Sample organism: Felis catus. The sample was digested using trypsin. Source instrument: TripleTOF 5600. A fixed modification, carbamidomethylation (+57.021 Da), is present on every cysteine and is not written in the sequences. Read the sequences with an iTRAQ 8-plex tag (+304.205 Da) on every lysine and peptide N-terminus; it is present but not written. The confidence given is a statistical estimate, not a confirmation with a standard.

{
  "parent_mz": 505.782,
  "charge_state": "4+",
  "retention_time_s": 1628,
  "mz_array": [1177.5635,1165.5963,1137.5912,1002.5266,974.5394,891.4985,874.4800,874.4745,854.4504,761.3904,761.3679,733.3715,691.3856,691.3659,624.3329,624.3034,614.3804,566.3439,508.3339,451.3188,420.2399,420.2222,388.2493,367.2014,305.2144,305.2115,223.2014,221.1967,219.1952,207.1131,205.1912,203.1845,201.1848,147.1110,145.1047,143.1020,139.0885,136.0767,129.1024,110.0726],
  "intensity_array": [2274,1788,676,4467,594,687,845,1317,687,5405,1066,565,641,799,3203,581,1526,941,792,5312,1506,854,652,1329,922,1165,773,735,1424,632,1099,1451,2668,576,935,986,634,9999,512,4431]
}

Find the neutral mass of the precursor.
The m/z less the proton mass (1.00728), all multiplied by 4, is 2019.099 Da.

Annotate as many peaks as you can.
451.3188 (y1+ +K) | 614.3804 (y2+ +Y) | 420.2399 (b1+ +D) | 624.3329 (b3+ +FG) | 761.3904 (b4+ +H) | 874.4745 (b5+ +I) | 1002.5266 (b6+ +Q) | 1165.5963 (b7+ +Y) | 974.5394 (a6+) | 110.0726 (H immonium) | 136.0767 (Y immonium) | 305.2144 (cleaved tag)

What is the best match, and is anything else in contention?
DFGHIQYVAAYK (prob. 99%)

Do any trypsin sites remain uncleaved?
No site was missed.